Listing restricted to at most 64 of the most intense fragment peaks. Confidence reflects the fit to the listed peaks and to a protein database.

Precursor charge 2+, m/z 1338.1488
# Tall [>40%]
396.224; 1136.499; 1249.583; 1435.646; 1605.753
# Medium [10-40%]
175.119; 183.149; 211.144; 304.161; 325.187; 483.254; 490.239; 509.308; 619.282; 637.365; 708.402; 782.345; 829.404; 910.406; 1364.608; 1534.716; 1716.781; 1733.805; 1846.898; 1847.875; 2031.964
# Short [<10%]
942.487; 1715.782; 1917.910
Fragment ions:
y1 +R: 175.12
y2 +E: 304.16
y3 +W: 490.24
y4 +E: 619.28
y5 +Y: 782.35
y6 +Q: 910.41
y8 +PE: 1136.50
y9 +L: 1249.58
y10 +D: 1364.61
y11 +A: 1435.65
y12 +V: 1534.72
y13 +A: 1605.75
y14 +Q: 1733.81
y15 +L: 1846.90
y17 +NA: 2031.96
b9: 829.40
b10 +L: 942.49
y14-NH3: 1716.78
int(PI-CO): 183.15
int(PI): 211.14
int(PIN): 325.19
int(PINA): 396.22
int(PINAL): 509.31
int(PINALQ): 637.37
Call: TSSASPINALQAVADLPEQYEWER
Estimated confidence: confident
Lower-ranked matches: nothing close
PTMs: none | Error: -1.7 ppm | Bonds covered: 15 of 23 | Precursor neutral mass: 2674.283 Da

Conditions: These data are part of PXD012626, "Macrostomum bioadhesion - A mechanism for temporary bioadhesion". The sample analysed here came from Macrostomum lignano. Footprint, tail tissue or PNA pull-down proteins reduced (DTT), alkylated (iodoacetamide), digested with trypsin, chymotrypsin, V8, LysC or LysN, ZipTip C18 cleanup; nano-HPLC C18 column coupled to Q Exactive. The sample: strain: DV1; material: adhesive footprints. Proteolysis was carried out with trypsin. Which instrument and fragmentation? Q Exactive and HCD.